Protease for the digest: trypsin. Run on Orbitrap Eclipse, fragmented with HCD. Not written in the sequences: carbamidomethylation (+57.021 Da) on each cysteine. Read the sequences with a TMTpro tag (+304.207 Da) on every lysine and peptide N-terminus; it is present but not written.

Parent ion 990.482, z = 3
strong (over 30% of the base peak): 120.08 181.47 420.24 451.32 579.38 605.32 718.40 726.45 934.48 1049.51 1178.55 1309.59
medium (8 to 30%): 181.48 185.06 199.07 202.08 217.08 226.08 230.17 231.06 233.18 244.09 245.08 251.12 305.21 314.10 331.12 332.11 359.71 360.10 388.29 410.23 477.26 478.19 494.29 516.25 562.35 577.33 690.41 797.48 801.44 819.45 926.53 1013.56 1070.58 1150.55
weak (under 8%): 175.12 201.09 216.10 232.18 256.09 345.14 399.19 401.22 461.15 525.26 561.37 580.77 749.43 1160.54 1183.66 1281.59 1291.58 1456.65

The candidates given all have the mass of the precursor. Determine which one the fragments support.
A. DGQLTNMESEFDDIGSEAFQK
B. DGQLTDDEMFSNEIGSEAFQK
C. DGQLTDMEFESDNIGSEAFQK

B fits best. Matched b and y ions by option: 13 for A, 18 for B and 14 for C.

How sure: very high, 99%
Fragment assignments:
y1	451.32
y2	579.38
y3	726.45
y4	797.48
y5	926.53
y6	1013.56
y7	1070.58
y8	1183.66
b1	420.24
b2	477.26
b3	605.32
b4	718.40
b5	819.45
b6	934.48
b7	1049.51
b8	1178.55
b9	1309.59
b10	1456.65
y2-H2O	561.37
y2-NH3	562.35
b5-H2O	801.44
b8-H2O	1160.54
b9-H2O	1291.58
a3	577.33
a4	690.41
a8	1150.55
a9	1281.59
internal-TD-H2O	199.07
internal-EA	201.09
internal-SN	202.08
internal-NE-CO	216.10
internal-TD	217.08
internal-NE-H2O	226.08
internal-DD	231.06
internal-NE	244.09
internal-DE	245.08
internal-TDD-H2O	314.10
internal-SNE	331.12
internal-TDD	332.11
internal-GSEA	345.14
internal-DDE	360.10
internal-TDDE	461.15
internal-FSNE	478.19
imm(F)	120.08
tag ion	305.21